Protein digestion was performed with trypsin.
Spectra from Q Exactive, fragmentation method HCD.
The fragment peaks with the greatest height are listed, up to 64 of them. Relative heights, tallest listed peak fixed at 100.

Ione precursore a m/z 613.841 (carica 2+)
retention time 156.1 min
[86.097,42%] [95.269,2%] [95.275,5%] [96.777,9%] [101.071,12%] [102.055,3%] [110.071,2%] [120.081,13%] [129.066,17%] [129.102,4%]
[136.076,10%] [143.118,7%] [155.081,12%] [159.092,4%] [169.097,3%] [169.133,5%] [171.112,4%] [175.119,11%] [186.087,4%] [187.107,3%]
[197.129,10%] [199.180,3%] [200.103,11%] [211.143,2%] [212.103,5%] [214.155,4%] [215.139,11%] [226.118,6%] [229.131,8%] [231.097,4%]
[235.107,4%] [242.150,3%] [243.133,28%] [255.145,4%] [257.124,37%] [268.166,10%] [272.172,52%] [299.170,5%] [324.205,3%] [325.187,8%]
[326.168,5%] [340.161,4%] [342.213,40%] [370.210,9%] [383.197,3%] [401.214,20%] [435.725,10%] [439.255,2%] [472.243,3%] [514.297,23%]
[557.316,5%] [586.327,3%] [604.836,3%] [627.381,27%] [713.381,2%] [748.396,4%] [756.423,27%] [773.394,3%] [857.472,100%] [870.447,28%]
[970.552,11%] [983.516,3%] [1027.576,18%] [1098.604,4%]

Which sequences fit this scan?
GAAGITELLEPR (confidence 0.99)

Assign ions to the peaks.
immonium L/I: 86.097
a2: 101.071
immonium E: 102.055
b2: 129.066
int. GI-CO: 143.118
int. GI: 171.112
y1: 175.119
int. IT-H2O: 197.129
b3: 200.103
int. IT: 215.139
a4: 229.131
int. TE: 231.097
int. AGI: 242.150
int. EL: 243.133
y2-NH3: 255.145
b4: 257.124
y2: 272.172
a5: 342.213
b5: 370.210
y3-H2O: 383.197
y3: 401.214
y4: 514.297
p-H2O++: 604.836
y5: 627.381
b8: 713.381
y6: 756.423
y7: 857.472
y8: 970.552
y9: 1027.576
y10: 1098.604